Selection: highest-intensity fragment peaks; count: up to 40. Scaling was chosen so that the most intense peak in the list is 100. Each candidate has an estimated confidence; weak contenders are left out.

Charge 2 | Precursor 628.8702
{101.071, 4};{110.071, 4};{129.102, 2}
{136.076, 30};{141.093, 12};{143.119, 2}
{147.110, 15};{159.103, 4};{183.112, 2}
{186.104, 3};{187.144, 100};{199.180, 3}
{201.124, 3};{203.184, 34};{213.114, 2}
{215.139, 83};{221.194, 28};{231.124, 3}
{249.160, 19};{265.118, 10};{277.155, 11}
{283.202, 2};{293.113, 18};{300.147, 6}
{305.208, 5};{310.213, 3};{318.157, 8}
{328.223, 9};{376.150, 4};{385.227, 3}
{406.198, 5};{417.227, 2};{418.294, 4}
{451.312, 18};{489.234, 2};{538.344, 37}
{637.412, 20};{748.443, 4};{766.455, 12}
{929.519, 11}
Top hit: TLIYEVSK(+304.21)
Conf.: 99%
Theoretical neutral mass: 1255.7331 Da | Matched intensity: 68% | Bonds covered: 6 of 7 | Organism: Capra hircus | Residues the ladder does not order: T1-L2
Fragment ions:
{101.071, 4} n/a;{110.071, 4} n/a;{129.102, 2} n/a
{136.076, 30} immonium Y;{141.093, 12} n/a;{143.119, 2} n/a
{147.110, 15} n/a;{159.103, 4} n/a;{183.112, 2} n/a
{186.104, 3} n/a;{187.144, 100} a2;{199.180, 3} n/a
{201.124, 3} n/a;{203.184, 34} n/a;{213.114, 2} n/a
{215.139, 83} b2;{221.194, 28} n/a;{231.124, 3} n/a
{249.160, 19} n/a;{265.118, 10} internal YE-CO;{277.155, 11} internal IY
{283.202, 2} n/a;{293.113, 18} internal YE;{300.147, 6} n/a
{305.208, 5} tag ion;{310.213, 3} b3-H2O;{318.157, 8} n/a
{328.223, 9} b3;{376.150, 4} n/a;{385.227, 3} n/a
{406.198, 5} n/a;{417.227, 2} n/a;{418.294, 4} n/a
{451.312, 18} y1;{489.234, 2} n/a;{538.344, 37} y2
{637.412, 20} y3;{748.443, 4} y4-H2O;{766.455, 12} y4
{929.519, 11} y5

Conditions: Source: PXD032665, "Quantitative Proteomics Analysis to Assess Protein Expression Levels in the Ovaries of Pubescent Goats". Organism(s): Capra hircus. Recorded for this sample: strain: Anhui white goat; material: ovary; itraq mix: prepubertal and pubertal ovaries. Cleaved with trypsin. The instrument used was Q Exactive HF.